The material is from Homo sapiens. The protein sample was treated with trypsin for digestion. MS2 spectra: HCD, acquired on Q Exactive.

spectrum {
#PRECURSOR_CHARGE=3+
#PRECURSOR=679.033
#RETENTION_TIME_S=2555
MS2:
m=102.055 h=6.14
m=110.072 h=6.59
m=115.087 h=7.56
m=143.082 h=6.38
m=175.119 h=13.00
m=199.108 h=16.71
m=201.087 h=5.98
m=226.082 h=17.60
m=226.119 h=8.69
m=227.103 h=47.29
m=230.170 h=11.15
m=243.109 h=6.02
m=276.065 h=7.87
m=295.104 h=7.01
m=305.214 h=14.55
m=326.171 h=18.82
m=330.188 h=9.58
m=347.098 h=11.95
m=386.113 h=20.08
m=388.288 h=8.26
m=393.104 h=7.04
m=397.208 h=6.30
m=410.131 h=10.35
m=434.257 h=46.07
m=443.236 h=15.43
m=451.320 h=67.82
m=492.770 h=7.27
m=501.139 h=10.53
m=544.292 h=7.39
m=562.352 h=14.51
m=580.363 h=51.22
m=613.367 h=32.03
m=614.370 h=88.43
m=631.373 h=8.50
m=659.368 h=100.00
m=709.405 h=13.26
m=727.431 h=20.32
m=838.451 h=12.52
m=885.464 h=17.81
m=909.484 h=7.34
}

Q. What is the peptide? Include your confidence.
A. (+304.21)-EPQPEVAAAEEEK(+304.21)
Confidence in the match: very strong, 99%
Not ruled out: none found

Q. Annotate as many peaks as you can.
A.
102.06 immonium E
115.09 internal AA-CO
143.08 internal AA
199.11 internal PE-CO
201.09 internal AE
226.12 internal PQ
227.10 internal PE
305.21 tag ion
326.17 internal PEV
397.21 internal PEVA
434.26 b1
451.32 y1
562.35 y2-H2O
580.36 y2
631.37 a3
659.37 b3
709.41 y3
838.45 y4
885.46 b5
909.48 y5